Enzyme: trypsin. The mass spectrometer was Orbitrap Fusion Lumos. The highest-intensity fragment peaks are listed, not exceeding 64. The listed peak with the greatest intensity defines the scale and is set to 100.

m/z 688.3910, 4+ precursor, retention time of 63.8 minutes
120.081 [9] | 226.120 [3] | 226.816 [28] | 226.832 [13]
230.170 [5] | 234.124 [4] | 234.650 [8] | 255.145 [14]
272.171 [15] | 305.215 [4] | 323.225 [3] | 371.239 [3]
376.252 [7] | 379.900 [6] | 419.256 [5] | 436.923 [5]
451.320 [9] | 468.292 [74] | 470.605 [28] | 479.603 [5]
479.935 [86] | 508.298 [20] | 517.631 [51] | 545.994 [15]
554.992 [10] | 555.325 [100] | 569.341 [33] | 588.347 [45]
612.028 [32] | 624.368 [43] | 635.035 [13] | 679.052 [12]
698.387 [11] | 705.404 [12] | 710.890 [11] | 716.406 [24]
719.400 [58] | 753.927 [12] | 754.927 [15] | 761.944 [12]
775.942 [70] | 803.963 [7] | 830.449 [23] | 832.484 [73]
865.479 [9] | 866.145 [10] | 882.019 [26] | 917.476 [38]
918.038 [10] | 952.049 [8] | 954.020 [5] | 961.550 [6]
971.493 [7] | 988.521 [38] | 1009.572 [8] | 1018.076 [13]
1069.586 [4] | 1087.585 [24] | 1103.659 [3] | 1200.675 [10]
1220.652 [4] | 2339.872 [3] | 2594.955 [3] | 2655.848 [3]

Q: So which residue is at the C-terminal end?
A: That is arginine (R).

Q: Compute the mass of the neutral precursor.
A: The neutral mass is 2749.535 Da, from (m/z − 1.00728) × 4.

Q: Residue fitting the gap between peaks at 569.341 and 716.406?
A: That is a gap of 147.065, so it matches phenylalanine (F) (residue mass 147.068).

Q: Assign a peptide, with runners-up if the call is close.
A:
  (tmtpro)-RDK(tmtpro)EGNEIIVASNFTPVPR (99%)

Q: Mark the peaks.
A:
* 272.171 = y2
* 371.239 = y3
* 468.292 = y4
* 234.650 = y4 2+
* 569.341 = y5
* 716.406 = y6
* 830.449 = y7
* 917.476 = y8
* 988.521 = y9
* 1087.585 = y10
* 1200.675 = y11
* 379.900 = b4 3+
* 436.923 = b6 3+
* 719.400 = b7 2+
* 479.935 = b7 3+
* 775.942 = b8 2+
* 517.631 = b8 3+
* 832.484 = b9 2+
* 555.325 = b9 3+
* 882.019 = b10 2+
* 588.347 = b10 3+
* 612.028 = b11 3+
* 1018.076 = b13 2+
* 679.052 = b13 3+
* 255.145 = y2-NH3
* 971.493 = y9-NH3
* 1069.586 = y10-H2O
* 710.890 = b7-NH3 2+
* 952.049 = b12-H2O 2+
* 120.081 = F immonium
* 305.215 = cleaved tag

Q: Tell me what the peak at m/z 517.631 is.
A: Identity of m/z 517.631: b8 3+ - the first 8 residues (RDKEGNEI), charge 3+.